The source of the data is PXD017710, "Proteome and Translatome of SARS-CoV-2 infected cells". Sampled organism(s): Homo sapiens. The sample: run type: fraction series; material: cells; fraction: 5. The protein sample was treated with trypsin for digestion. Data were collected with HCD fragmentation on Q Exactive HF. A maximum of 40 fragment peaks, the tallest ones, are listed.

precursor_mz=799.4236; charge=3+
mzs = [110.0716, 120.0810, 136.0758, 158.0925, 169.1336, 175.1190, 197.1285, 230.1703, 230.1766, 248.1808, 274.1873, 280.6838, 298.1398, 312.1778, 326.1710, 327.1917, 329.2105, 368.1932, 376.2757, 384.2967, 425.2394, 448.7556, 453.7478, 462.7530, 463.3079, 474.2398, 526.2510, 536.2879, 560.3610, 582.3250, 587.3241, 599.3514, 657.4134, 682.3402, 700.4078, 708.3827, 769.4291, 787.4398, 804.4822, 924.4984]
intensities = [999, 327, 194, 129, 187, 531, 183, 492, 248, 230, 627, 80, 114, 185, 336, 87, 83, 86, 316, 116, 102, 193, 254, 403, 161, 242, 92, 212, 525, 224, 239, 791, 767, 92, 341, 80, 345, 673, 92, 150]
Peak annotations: y1 +K(tmt) = 376.28, y2 +S = 463.31, y3 +P = 560.36, y3++ = 280.68, y4 +P = 657.41, y4++ = 329.21, y5 +F = 804.48, b2 +(tmt)-ED = 474.24, b3 +L = 587.32, b4 +L = 700.41, b5 +S = 787.44, b6 +H = 924.50, b6++ = 462.75, b7++ +F = 536.29, b9++ +YE = 682.34, b5-H2O = 769.43, b6-H2O++ = 453.75, H immonium = 110.07, F immonium = 120.08, Y immonium = 136.08, intact tag = 230.17
Sequences that fit:
#1 (tmt)-EDLLSHFYETGAFPPSK(tmt) (99%)
Modifications: a TMT 6/10/11-plex tag on the N-terminus and a TMT 6/10/11-plex tag on K17
Molecular formula: C106[13C]8H168N22[15N]2O32
Calculated mass: 2395.2466 Da
Precursor error: +1.0 ppm
Matched intensity: 61%
Bonds covered: 12 of 16
Protein match: Acyl-CoA:lysophosphatidylglycerol acyltransferase 1 (LPGAT1, Q92604)
Taxon: Homo sapiens
Precursor neutral mass: 2395.249 Da
Residues whose order the peaks leave open: E1-D2, Y8-E9, T10-A12